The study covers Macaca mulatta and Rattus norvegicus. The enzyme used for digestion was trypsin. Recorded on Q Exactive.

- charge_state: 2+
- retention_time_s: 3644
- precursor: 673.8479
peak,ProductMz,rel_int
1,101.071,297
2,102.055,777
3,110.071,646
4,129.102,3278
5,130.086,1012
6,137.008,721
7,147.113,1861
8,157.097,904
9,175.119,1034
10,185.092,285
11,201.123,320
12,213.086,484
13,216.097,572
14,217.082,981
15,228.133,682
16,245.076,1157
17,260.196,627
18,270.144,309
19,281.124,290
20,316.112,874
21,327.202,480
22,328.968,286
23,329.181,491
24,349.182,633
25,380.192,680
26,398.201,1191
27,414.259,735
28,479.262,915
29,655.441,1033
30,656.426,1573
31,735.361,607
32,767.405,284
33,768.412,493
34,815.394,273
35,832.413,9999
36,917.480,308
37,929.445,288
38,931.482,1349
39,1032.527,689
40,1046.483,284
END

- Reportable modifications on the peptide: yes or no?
  No, none to report.

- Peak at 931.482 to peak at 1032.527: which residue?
  Observed 101.045, residue mass 101.048, matched to threonine (T).

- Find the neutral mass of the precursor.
  1345.681 Da, i.e. (m/z − 1.00728) × 2.

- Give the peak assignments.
  129.102 a(2), 157.097 b(2), 175.119 y(1), 201.123 int. TV, 216.097 int. GAS, 228.133 b(3), 349.182 y(3), 398.201 b(5)-H2O, 735.361 y(7), 815.394 y(8)-NH3, 832.413 y(8), 931.482 y(9), 1032.527 y(10)

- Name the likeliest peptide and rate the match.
  VGASTVPASLDSSR - near certain, 99%